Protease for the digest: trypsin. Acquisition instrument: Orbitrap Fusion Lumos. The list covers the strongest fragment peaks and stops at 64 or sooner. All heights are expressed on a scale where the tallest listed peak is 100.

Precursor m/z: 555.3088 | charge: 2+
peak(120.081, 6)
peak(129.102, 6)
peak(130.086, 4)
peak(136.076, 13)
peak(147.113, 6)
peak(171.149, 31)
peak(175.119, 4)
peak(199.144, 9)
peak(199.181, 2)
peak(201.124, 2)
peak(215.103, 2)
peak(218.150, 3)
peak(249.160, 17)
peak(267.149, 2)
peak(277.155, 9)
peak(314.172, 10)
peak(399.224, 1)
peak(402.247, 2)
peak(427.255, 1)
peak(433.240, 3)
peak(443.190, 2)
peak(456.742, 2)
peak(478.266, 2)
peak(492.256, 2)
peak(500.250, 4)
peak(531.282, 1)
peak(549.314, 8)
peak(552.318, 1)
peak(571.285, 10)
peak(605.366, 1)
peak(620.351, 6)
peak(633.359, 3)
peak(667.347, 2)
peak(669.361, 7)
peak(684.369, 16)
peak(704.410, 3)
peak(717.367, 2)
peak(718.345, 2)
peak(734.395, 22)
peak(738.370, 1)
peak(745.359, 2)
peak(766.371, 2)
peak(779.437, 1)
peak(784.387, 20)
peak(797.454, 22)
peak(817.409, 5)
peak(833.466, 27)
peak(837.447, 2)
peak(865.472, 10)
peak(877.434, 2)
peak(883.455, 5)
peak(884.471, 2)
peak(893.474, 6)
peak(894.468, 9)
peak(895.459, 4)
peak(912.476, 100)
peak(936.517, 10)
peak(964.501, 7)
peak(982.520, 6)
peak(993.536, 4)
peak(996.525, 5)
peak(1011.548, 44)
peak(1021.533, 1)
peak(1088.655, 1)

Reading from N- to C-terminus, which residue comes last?
That is arginine (R).

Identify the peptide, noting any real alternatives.
LYVNAFLNR, 99%

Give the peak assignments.
120.081 -> immonium F, 136.076 -> immonium Y, 175.119 -> y1, 249.160 -> a2, 277.155 -> b2, 402.247 -> y3, 549.314 -> y4, 620.351 -> y5, 717.367 -> y6-NH3, 734.395 -> y6, 833.466 -> y7, 996.525 -> y8

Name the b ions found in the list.
b2.

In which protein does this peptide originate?
Uncharacterized protein (g.39891, A0A1B6EKC5, Cuerna arida), residues 70 to 78.

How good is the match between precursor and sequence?
The m/z calculates to 555.3087, so the error is +0.1 ppm.